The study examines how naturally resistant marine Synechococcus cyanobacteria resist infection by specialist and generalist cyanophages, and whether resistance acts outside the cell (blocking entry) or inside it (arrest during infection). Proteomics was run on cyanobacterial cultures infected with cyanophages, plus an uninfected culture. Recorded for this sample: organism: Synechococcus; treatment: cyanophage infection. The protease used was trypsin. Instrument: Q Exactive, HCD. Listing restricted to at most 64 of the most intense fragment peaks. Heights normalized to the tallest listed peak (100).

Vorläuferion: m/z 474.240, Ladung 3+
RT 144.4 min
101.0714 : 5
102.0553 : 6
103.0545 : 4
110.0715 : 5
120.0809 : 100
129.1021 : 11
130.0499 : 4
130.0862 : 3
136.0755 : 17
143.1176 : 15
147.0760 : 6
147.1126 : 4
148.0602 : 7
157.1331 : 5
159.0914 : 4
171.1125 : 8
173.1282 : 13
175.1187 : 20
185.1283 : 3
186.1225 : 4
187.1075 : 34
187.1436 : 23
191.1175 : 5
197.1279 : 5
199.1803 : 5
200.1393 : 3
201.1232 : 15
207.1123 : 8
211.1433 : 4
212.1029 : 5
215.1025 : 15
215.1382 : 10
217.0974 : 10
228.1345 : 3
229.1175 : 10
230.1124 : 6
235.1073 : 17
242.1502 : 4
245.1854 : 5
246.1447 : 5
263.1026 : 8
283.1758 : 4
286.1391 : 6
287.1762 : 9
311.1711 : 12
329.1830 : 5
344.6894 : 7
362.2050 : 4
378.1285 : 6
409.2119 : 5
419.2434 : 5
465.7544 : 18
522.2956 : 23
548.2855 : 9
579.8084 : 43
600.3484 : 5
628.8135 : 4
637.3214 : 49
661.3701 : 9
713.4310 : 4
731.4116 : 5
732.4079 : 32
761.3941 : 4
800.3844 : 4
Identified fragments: {"175.1187": "y1+", "287.1762": "y4++", "344.6894": "y5++", "409.2119": "y6++", "465.7544": "y7++", "522.2956": "y8++", "579.8084": "y9++", "637.3214": "y10++", "263.1026": "b2+", "378.1285": "b3+", "800.3844": "y6-NH3+", "628.8135": "y10-NH3++", "235.1073": "a2+", "201.1232": "int DI-CO", "229.1175": "int DI", "102.0553": "imm. E", "120.0809": "imm. F"}
Sequence: FDDILEDRLER
Certainty: 0.99
Alternatives: -
Mods: none | Theoretical neutral mass: 1419.6994 Da | Explained intensity: 48% | Cleavages seen: 8 of 10 | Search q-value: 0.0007 | Order not shown by the fragments: R8-E10